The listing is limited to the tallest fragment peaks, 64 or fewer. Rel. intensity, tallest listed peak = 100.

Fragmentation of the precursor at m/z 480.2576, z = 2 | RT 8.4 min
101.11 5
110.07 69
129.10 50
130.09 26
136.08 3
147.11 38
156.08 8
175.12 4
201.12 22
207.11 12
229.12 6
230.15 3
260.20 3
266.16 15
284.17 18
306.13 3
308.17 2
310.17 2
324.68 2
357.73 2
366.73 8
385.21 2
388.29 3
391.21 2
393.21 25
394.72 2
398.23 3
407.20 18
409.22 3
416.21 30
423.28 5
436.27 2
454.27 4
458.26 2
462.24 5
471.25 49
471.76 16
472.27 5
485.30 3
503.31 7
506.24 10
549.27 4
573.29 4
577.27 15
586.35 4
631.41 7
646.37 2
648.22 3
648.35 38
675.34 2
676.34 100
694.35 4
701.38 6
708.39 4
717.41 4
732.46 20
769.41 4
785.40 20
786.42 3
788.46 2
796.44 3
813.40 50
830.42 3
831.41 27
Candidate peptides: {"SFRDAVHK": "confident"}
Calculated mass: 958.4985 Da
Precursor mass error: +2.3 ppm
Share of listed intensity explained: 66%
Source protein: Probable dual-specificity RNA methyltransferase RlmN (rlmN, B2UNF2)
Position in protein: 316-323
Residues whose order the peaks leave open: S1-R3
Labelled peaks:
  676.34 b6
  110.07 immonium H
  813.40 b7
  129.10 y1-H2O
  471.25 precursor-H2O^2+
  648.35 a6
  147.11 y1
  130.09 y1-NH3
  785.40 a7
  284.17 y2
  407.20 b7^2+
  577.27 b5
  266.16 y2-H2O
  207.11 a2
  506.24 b4
  101.11 immonium K
  549.27 a5
  454.27 y4
  436.27 y4-H2O
  391.21 b3
  308.17 internal-AVH
Probable co-eluting peptide: DLTKDKIK, 2+, precursor 480.79. Ions: b2 229.12, y2 260.20, y3 388.29, b4 458.26, b5 573.29, y5 631.41, b6 701.38, y6 732.46

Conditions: The sample is from Akkermansia muciniphila ATCC BAA-835. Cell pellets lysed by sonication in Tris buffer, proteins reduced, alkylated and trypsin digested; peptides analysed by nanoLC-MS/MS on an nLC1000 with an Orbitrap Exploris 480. Recorded for this sample: strain: MucT (ATCC BAA-835); material: cells; medium: basal medium; treatment: vehicle control; time: 21 h. The digest was prepared with trypsin. Data were collected with HCD fragmentation on Orbitrap Exploris 480.